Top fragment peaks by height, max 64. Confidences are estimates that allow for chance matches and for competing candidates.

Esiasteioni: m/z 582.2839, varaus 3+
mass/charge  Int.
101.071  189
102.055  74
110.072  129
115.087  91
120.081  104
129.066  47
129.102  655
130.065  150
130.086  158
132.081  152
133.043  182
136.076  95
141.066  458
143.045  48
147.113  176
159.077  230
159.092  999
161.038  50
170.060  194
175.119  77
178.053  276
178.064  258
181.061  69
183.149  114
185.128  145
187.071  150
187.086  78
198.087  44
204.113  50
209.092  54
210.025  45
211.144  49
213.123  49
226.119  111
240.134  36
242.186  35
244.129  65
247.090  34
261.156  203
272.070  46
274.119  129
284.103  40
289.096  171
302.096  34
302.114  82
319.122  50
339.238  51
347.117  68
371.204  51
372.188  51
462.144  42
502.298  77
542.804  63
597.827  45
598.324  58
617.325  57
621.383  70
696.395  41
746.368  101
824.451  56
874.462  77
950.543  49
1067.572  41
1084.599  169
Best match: ADWC(+57.02)QPLKEDLQNK, 0.99
Molecular formula: C75H117N21O25S | Mass error: +2.8 ppm | Cleavages seen: 8 of 13 | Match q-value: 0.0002 | Taxon: Rattus norvegicus | Neutral mass: 1743.830 Da | Residues whose order the peaks leave open: A1-D2, W3-Q5, P6-L7, L11-Q12
Explained peaks: 147.113 y1, 261.156 y2, 502.298 y4, 617.325 y5, 746.368 y6, 874.462 y7, 1084.599 y9, 542.804 y9++, 187.071 b2, 129.102 y1-H2O, 130.086 y1-NH3, 244.129 y2-NH3, 371.204 y3-H2O, 372.188 y3-NH3, 1067.572 y9-NH3, 597.827 y10-H2O++, 598.324 y10-NH3++, 159.077 a2, 339.238 int. PLK, 462.144 int. DWC(+57.02), 696.395 int. PLKEDL, 101.071 Q immonium, 102.055 E immonium, 133.043 C(cam) immonium, 159.092 W immonium

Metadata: The biological material was derived from Rattus norvegicus. Recorded for this sample: method: nanoLC-MS/MS, data-dependent acquisition, label-free. Peptides were produced with trypsin as the protease.